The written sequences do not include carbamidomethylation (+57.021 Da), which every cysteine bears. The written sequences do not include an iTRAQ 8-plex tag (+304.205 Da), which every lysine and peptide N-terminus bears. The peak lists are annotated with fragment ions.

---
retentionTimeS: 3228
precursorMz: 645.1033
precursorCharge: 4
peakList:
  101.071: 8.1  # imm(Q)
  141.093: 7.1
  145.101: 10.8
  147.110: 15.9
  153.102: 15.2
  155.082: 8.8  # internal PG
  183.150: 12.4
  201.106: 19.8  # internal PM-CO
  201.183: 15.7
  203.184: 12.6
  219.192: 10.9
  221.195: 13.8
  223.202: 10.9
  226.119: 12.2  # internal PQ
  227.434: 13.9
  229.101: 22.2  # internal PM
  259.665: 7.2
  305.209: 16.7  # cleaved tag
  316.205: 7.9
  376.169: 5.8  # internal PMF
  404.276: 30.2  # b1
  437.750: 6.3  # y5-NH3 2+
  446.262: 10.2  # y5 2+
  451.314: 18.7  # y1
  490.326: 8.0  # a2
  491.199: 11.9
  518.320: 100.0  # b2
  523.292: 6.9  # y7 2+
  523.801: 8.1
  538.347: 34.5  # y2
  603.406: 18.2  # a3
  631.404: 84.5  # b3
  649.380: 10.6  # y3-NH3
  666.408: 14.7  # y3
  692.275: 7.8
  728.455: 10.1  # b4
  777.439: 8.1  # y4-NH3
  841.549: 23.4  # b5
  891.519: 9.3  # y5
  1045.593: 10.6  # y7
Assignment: VNLPIPMFDNSPGPQQSK (99%)
Elemental formula: C101[13C]14H185N29[15N]2O33S
Theoretical neutral mass: 2576.3882 Da
Precursor mass error: -1.6 ppm
Intensity explained: 73%
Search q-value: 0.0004
Precursor neutral mass: 2576.384 Da
Residues the ladder does not order: P6-S11, P12-G13, P14-Q15

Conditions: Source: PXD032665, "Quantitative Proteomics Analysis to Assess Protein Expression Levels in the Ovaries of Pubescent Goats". The material is from Capra hircus. Sample details: strain: Anhui white goat; material: ovary; itraq mix: prepubertal and pubertal ovaries. Digestion of the proteins employed trypsin. The instrument in this experiment was Q Exactive HF.